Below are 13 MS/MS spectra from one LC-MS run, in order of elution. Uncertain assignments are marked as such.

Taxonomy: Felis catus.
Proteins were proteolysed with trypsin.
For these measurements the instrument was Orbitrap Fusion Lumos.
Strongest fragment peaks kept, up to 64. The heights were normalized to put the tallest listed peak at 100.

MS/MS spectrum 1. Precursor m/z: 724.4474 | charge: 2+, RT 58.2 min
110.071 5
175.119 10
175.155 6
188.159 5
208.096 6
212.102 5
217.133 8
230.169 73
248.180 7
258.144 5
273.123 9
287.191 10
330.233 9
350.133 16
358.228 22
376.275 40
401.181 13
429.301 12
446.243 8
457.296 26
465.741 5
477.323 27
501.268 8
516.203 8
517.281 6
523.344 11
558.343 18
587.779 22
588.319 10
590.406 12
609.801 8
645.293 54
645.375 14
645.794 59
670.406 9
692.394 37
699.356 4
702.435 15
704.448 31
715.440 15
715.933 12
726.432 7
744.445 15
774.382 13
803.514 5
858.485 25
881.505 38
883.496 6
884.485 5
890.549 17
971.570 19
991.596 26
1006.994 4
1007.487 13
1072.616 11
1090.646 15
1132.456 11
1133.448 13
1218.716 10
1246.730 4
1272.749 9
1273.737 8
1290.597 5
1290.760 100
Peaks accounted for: y1 (376.275), y2 (477.323), y3 (590.406), y4 (704.448), y5 (803.514), y6 (890.549), y7 (991.596), b1 (287.191), b2 (358.228), b3 (457.296), b4 (558.343), b5 (645.375), b6 (744.445), b7 (858.485), b8 (971.570), b9 (1072.616), b6-H2O (726.432), a2 (330.233), a3 (429.301), precursor-H2O++ (715.440), precursor-NH3++ (715.933), tag ion (230.169)
Best candidate: [TMT6plex]-GAVTSVNLTK[TMT6plex] [very high, 99%]
Precursor error: -0.6 ppm | Protein: N-acyl-aliphatic-L-amino acid amidohydrolase (GFUS, A0ABI8A0W7) | Measured neutral mass: 1446.880 Da

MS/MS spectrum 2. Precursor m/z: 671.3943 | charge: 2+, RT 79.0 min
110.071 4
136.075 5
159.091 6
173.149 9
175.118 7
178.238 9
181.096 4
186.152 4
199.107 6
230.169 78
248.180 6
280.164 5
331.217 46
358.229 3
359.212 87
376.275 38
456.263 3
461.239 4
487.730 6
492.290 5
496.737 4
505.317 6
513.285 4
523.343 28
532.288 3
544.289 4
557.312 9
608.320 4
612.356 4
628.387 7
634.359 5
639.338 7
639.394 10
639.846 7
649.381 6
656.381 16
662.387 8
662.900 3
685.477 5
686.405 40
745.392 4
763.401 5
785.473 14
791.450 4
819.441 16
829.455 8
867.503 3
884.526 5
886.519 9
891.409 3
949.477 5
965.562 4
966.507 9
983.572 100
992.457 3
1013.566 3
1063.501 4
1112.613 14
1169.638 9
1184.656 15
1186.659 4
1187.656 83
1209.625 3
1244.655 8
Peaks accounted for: y1 (376.275), y2 (523.343), y3 (686.405), y4 (785.473), y5 (886.519), y6 (983.572), y6++ (492.290), b1 (359.212), b2 (456.263), b3 (557.312), b4 (656.381), b5 (819.441), b6 (966.507), y6-H2O (965.562), a1 (331.217), a4 (628.387), a5 (791.450), precursor-H2O++ (662.387), int(PT-H2O) (181.096), int(PT) (199.107), int(PTVY) (461.239), imm(Y) (136.075), tag ion (230.169), precursor-H2O++ iso1 (662.900)
Best candidate: [TMT6plex]-EPTVYFK[TMT6plex] [very high, 99%]
Precursor error: -0.4 ppm | Protein: Calreticulin (CALR, A0ABI8ARZ6) | Measured neutral mass: 1340.774 Da

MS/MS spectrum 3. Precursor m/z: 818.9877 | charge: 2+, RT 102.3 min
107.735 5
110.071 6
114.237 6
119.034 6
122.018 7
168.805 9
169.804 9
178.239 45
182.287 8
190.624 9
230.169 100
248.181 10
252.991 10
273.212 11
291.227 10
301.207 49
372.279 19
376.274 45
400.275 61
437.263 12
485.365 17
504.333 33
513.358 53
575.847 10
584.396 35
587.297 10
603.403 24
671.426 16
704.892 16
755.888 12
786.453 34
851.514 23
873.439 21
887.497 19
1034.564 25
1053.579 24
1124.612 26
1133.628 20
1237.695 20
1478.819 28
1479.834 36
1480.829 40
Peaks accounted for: y1 (376.274), y2 (504.333), y3 (603.403), y5 (851.514), y7 (1053.579), y8 (1124.612), y9 (1237.695), b1 (301.207), b2 (400.275), b3 (513.358), b4 (584.396), b5 (671.426), b6 (786.453), b7 (887.497), b8 (1034.564), b9 (1133.628), a1 (273.212), a2 (372.279), a3 (485.365), tag ion (230.169)
Best candidate: [TMT6plex]-AVLASDTFVQK[TMT6plex] [very high, 99%]
Precursor error: +0.4 ppm | Protein: Sterol carrier protein 2 (SCP2, A0ABI7ZBT2) | Measured neutral mass: 1635.961 Da

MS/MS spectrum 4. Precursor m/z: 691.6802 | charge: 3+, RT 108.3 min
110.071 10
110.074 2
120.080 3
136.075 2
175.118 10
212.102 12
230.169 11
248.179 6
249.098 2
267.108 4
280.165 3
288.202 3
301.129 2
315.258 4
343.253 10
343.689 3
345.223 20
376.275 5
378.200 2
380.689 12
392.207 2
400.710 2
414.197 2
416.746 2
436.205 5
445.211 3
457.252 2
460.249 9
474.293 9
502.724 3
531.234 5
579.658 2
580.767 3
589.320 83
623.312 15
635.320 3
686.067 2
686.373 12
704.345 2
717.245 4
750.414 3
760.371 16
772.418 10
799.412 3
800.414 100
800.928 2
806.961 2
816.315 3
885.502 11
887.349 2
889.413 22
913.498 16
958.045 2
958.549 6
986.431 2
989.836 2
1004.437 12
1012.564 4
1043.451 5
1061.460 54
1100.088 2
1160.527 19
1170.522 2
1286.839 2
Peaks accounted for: y1 (175.118), y3 (345.223), y4 (460.249), y5 (623.312), y6 (760.371), y6++ (380.689), y7 (889.413), y7++ (445.211), y8 (1004.437), y8++ (502.724), y9 (1061.460), y9++ (531.234), y10 (1160.527), y10++ (580.767), b1 (343.253), b2 (474.293), b3 (589.320), b4 (686.373), b5 (800.414), b6 (913.498), b7 (1012.564), y7-H2O++ (436.205), y8-H2O (986.431), y9-H2O (1043.451), a1 (315.258), a5 (772.418), a6 (885.502), int(PN) (212.102), int(EH-H2O) (249.098), int(EH) (267.108), int(HY) (301.129), imm(H) (110.071), imm(Y) (136.075), tag ion (230.169)
Best candidate: [TMT6plex]-IMDPNIVGN[Deamidated]EHYDVAR [high, 90%]
Precursor error: -0.6 ppm | Measured neutral mass: 2072.019 Da

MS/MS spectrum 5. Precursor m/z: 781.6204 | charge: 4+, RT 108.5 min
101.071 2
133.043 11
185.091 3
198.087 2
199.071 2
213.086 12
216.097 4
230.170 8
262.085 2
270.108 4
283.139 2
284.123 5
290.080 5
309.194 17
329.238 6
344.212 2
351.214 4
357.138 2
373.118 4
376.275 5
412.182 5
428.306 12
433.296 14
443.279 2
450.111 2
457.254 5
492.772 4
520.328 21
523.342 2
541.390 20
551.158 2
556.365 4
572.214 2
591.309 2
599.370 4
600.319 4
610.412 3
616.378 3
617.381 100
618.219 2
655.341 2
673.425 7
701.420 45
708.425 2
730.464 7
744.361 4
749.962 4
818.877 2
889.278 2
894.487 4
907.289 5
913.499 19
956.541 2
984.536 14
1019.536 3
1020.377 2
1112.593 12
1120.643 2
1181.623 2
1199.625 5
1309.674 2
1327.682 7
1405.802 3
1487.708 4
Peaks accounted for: y1 (376.275), y2 (433.296), y3 (520.328), y4 (617.381), y4++ (309.194), y5 (730.464), y7 (1019.536), y13++ (818.877), b1 (329.238), b2 (428.306), b3 (541.390), b4 (701.420), b6 (913.499), b7 (984.536), b8 (1112.593), b9 (1199.625), b10 (1327.682), b11 (1487.708), y4-H2O (599.370), b9-H2O (1181.623), b10-H2O (1309.674), a4 (673.425), a7 (956.541), int(PS) (185.091), int(QS-H2O) (198.087), int(PD) (213.086), int(QS) (216.097), int(TC[Carbamidomethyl]) (262.085), int(PDG) (270.108), int(PDA) (284.123), int(C[Carbamidomethyl]E) (290.080), int(PDGS) (357.138), int(C[Carbamidomethyl]PD) (373.118), int(PDAQ) (412.182), int(C[Carbamidomethyl]C[Carbamidomethyl]E) (450.111), int(TC[Carbamidomethyl]C[Carbamidomethyl]E) (551.158), int(PDGSTC[Carbamidomethyl]) (618.219), imm(Q) (101.071), imm(C(cam)) (133.043), tag ion (230.170)
Best candidate: [TMT6plex]-VVLC[Carbamidomethyl]PDAQSQC[Carbamidomethyl]PDGSTC[Carbamidomethyl]C[Carbamidomethyl]ELPSGK[TMT6plex] [very high, 99%]
Precursor error: -0.7 ppm | Protein: G-protein coupled receptors family 2 profile 1 domain-containing protein (GRN, A0ABI7ZKN1) | Measured neutral mass: 3122.452 Da

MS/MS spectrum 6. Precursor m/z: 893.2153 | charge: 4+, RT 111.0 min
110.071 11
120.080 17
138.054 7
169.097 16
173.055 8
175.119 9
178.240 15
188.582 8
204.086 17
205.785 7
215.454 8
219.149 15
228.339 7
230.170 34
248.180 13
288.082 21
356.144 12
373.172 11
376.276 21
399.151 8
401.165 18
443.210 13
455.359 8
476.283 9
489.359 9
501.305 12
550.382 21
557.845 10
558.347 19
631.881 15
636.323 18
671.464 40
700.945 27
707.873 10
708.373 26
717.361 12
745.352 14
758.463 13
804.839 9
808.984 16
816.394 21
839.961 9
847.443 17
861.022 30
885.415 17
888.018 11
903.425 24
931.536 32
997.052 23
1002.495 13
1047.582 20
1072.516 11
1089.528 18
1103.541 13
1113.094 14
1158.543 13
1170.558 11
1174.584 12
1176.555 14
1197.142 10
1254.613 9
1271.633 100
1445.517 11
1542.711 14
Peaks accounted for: y1 (376.276), y4 (671.464), y6++ (550.382), y9++ (700.945), y10++ (758.463), y11++ (808.984), y13++ (888.018), y14++ (931.536), y15++ (997.052), y16++ (1047.582), y17++ (1113.094), y19++ (1197.142), b5 (745.352), b6 (816.394), b7 (903.425), b8 (1002.495), b9 (1089.528), b10 (1176.555), b7-H2O (885.415), b10-H2O (1158.543), a5 (717.361), tag ion (230.170)
Best candidate: [TMT6plex]-AEEGEASVSSPAMTMSSATDSVDK[TMT6plex]APVVK[TMT6plex] with an M+1 precursor [very high, 99%]
Protein: Putative monooxygenase p33MONOX (KIAA1191, A0ABI7ZMU5) | Measured neutral mass: 3568.832 Da (M+1 peak)

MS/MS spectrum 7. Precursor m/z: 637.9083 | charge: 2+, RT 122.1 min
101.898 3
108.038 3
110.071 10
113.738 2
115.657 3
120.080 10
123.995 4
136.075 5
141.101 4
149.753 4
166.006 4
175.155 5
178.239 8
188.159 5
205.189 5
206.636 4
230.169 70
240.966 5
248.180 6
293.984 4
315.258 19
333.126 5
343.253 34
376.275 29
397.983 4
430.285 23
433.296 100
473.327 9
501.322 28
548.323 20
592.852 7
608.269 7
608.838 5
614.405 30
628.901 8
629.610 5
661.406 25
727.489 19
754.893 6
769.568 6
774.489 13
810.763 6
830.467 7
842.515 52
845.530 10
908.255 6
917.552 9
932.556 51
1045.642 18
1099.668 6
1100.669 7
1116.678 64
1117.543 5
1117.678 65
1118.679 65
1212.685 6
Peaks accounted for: y1 (376.275), y2 (433.296), y3 (548.323), y4 (661.406), y5 (774.489), y6 (845.530), y7 (932.556), b1 (343.253), b2 (430.285), b3 (501.322), b4 (614.405), b5 (727.489), b6 (842.515), a1 (315.258), a3 (473.327), precursor-H2O++ (628.901), tag ion (230.169)
Best candidate: [TMT6plex]-LSALLDGK[TMT6plex] [moderate, 80%]; or [TMT6plex]-LSALIDGK[TMT6plex] [very low, 15%]
Measured neutral mass: 1273.802 Da

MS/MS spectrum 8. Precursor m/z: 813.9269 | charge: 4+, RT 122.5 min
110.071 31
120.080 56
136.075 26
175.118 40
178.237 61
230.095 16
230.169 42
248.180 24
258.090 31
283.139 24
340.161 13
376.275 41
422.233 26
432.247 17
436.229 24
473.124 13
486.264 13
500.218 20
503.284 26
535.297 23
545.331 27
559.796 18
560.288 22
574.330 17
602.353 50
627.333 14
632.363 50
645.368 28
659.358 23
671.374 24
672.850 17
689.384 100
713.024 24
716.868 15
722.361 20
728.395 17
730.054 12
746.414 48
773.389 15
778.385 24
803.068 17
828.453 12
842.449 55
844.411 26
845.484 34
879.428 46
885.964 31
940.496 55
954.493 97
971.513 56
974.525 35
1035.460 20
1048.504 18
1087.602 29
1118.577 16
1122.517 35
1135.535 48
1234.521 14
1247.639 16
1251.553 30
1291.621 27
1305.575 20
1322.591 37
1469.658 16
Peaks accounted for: y1 (175.118), y5 (574.330), y6 (645.368), y7 (746.414), y8 (845.484), y9 (974.525), y10 (1087.602), y11 (1247.639), y12++ (672.850), b2 (503.284), b3 (602.353), b5 (828.453), b11++ (728.395), b13++ (842.449), b14++ (885.964), b15++ (954.493), b17+++ (722.361), b19+++ (803.068), y4-NH3 (486.264), y10-H2O++ (535.297), int(PC[Carbamidomethyl]-CO) (230.095), int(PC[Carbamidomethyl]) (258.090), int(PC[Carbamidomethyl]LE) (500.218), imm(H) (110.071), tag ion (230.169)
Best candidate: [TMT6plex]-C[Carbamidomethyl]LVPEGATELRLDSHPC[Carbamidomethyl]LEVTAASLQR with an M+1 precursor [very high, 99%]
Protein: Peptidase M1 leukotriene A4 hydrolase/aminopeptidase C-terminal domain-containing protein (RNPEP, A0ABI7YND1) | Measured neutral mass: 3251.678 Da (M+1 peak)

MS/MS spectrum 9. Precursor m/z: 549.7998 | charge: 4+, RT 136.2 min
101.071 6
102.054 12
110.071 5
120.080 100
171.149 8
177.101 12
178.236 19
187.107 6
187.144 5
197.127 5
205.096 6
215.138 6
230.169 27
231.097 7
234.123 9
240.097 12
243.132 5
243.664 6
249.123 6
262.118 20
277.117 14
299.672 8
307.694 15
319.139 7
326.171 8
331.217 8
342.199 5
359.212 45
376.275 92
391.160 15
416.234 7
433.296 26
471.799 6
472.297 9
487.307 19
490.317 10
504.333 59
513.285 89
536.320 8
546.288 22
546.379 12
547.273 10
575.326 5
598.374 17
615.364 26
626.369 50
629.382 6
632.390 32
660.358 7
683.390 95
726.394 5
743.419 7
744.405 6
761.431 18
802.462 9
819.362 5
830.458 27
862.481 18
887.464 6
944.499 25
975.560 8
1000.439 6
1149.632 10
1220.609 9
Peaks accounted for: y1 (376.275), y2 (504.333), y3 (632.390), y4 (761.431), y5 (862.481), y6 (975.560), b1 (359.212), b3 (513.285), b4 (626.369), b5 (683.390), b6 (830.458), b7 (944.499), b9 (1220.609), y2-NH3 (487.307), y3-NH3 (615.364), y4-H2O (743.419), y4-NH3 (744.405), a1 (331.217), a4 (598.374), a6 (802.462), int(GF-CO) (177.101), int(LT-CO) (187.144), int(LT-H2O) (197.127), int(GF) (205.096), int(LT) (215.138), int(TE) (231.097), int(FN-CO) (234.123), int(EL) (243.132), int(FE-CO) (249.123), int(FN) (262.118), int(FE) (277.117), int(GFN) (319.139), int(NFE) (391.160), imm(Q) (101.071), imm(E) (102.054), imm(F) (120.080), tag ion (230.169)
Best candidate: [TMT6plex]-EPGLGFNFELTEQQK[TMT6plex] with an M+1 precursor [very high, 99%]
Protein: Medium-chain specific acyl-CoA dehydrogenase, mitochondrial (ALDH1A3, A0ABI7Y1A1) | Measured neutral mass: 2195.170 Da (M+1 peak)

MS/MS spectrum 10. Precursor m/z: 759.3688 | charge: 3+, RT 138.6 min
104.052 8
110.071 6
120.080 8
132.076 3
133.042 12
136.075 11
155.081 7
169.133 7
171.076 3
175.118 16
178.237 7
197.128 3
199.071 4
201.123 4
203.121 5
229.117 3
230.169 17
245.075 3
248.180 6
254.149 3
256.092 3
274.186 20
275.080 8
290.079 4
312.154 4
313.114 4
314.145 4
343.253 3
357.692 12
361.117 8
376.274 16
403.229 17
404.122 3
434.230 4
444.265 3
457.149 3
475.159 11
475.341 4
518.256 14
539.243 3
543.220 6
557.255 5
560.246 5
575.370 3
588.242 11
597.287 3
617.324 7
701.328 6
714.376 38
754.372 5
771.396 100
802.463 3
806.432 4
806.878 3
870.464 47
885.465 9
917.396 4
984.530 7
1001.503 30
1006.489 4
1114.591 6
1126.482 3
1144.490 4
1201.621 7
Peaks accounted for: y1 (175.118), y2 (274.186), y3 (403.229), y4 (518.256), y5 (617.324), y6 (714.376), y6++ (357.692), y7 (771.396), y8 (870.464), y9 (1001.503), y10 (1114.591), y11 (1201.621), b3 (275.080), b4 (404.122), b5 (475.159), b6 (588.242), b7 (701.328), b9 (917.396), y7-NH3 (754.372), b5-H2O (457.149), b12-H2O (1144.490), a6 (560.246), int(GP) (155.081), int(PV-CO) (169.133), int(PV) (197.128), int(SL) (201.123), int(LD) (229.117), int(DE) (245.075), int(VGP) (254.149), int(C[Carbamidomethyl]E) (290.079), int(PVD) (312.154), int(C[Carbamidomethyl]EA) (361.117), imm(M) (104.052), imm(C(cam)) (133.042)
Best candidate: GGC[Carbamidomethyl]EAILDTGTSLMVGPVDEVR [very high, 99%]
Precursor error: +0.9 ppm | Measured neutral mass: 2275.085 Da

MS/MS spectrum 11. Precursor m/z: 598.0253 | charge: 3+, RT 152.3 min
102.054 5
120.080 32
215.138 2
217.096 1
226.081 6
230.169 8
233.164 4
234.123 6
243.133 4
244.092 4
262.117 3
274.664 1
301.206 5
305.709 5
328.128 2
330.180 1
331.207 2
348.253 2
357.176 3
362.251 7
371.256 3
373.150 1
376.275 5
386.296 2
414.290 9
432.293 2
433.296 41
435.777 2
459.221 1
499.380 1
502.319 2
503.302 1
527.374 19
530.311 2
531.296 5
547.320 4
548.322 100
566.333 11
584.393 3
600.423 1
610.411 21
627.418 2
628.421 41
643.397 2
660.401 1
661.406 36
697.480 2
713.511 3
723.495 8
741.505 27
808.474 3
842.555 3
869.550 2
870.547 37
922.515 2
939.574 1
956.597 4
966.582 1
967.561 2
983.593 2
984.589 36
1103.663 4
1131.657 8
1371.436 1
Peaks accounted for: y1 (376.275), y2 (433.296), y3 (548.322), y3++ (274.664), y4 (661.406), y4++ (331.207), y5 (808.474), y6 (922.515), b1 (301.206), b2 (414.290), b3 (527.374), b4 (628.421), b5 (741.505), b6 (870.547), b7 (984.589), b8 (1131.657), y3-H2O (530.311), y3-NH3 (531.296), y4-H2O (643.397), b4-H2O (610.411), b5-H2O (723.495), b7-H2O (966.582), b7-NH3 (967.561), a2 (386.296), a3 (499.380), a4 (600.423), a5 (713.511), a6 (842.555), a7 (956.597), a8 (1103.663), int(LT) (215.138), int(EN-H2O) (226.081), int(NF-CO) (234.123), int(LE) (243.133), int(EN) (244.092), int(NF) (262.117), int(LEN) (357.176), imm(E) (102.054), imm(F) (120.080), tag ion (230.169)
Best candidate: [TMT6plex]-ALLTLENFIN[Deamidated]GK[TMT6plex] [high, 90%]
Precursor error: -0.4 ppm | Protein: Aldehyde dehydrogenase domain-containing protein (ALDH8A1, A0ABI7X8L8) | Measured neutral mass: 1791.054 Da

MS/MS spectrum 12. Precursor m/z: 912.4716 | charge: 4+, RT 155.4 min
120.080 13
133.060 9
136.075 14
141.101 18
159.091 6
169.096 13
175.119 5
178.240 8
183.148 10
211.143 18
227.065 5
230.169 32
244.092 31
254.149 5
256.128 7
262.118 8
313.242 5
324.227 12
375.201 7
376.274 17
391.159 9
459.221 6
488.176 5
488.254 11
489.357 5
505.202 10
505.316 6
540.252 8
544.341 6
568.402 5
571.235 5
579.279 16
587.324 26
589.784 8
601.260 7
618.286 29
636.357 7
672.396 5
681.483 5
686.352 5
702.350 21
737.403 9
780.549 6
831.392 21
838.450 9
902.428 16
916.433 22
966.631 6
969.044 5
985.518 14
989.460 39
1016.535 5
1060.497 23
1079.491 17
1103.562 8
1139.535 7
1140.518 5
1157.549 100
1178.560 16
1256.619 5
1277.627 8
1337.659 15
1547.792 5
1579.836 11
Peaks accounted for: y1 (175.119), y4 (488.254), y5 (587.324), y6 (702.350), y7 (831.392), y8 (902.428), y9 (989.460), y10 (1060.497), y11 (1157.549), y11++ (579.279), y12 (1256.619), y15 (1579.836), y16++ (969.044), b2 (244.092), b3 (391.159), b4 (505.202), b5 (618.286), y11-H2O (1139.535), y11-NH3 (1140.518), b2-NH3 (227.065), b4-NH3 (488.176), b5-NH3 (601.260), int(PA-CO) (141.101), int(PA) (169.096), int(PL-CO) (183.148), int(PL) (211.143), int(PAS) (256.128), int(FN) (262.118), int(PLL) (324.227), int(FNL) (375.201), int(WK[TMT6plex]) (544.341), int(K[TMT6plex]PL) (568.402), int(PASAED) (571.235), int(QWK[TMT6plex]) (672.396), int(K[TMT6plex]PLL) (681.483), imm(F) (120.080), imm(W) (159.091), tag ion (230.169)
Best candidate: DQFNLISFSGDATQWK[TMT6plex]PLLVPASAEDVNQAR [very high, 99%]
Precursor error: -1.6 ppm | Protein: Inter-alpha-trypsin inhibitor heavy chain 4 (ITIH4, A0ABI7XZM6) | Measured neutral mass: 3645.857 Da

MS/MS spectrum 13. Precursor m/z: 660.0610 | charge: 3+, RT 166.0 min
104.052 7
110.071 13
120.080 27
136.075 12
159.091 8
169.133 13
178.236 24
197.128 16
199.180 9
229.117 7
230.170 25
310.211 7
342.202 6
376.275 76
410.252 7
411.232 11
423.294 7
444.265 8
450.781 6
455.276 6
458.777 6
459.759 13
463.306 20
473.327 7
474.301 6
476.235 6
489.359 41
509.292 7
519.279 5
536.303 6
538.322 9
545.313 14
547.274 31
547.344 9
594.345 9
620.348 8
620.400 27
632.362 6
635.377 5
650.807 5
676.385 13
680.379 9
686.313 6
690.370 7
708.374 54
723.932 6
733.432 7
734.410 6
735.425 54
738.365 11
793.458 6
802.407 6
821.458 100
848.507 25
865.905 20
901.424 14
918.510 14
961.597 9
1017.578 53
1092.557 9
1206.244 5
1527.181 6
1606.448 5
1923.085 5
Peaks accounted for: y1 (376.275), y2 (489.359), y3 (620.400), y4 (735.425), y5 (848.507), y6 (961.597), b2 (444.265), b3 (545.313), b4 (708.374), b5 (821.458), b6 (918.510), b7 (1017.578), b4-H2O (690.370), a4 (680.379), a5 (793.458), int(PV-CO) (169.133), int(PV) (197.128), int(LD) (229.117), int(LPV) (310.211), int(ILD) (342.202), int(LPVI) (423.294), int(PVILD) (538.322), imm(M) (104.052), imm(Y) (136.075), tag ion (230.170)
Best candidate: [TMT6plex]-VDTYLPVILDMIK[TMT6plex] [very high, 99%]
Precursor error: -0.7 ppm | Protein: Prosaposin (PSAP, A0ABI7YHN0) | Measured neutral mass: 1977.161 Da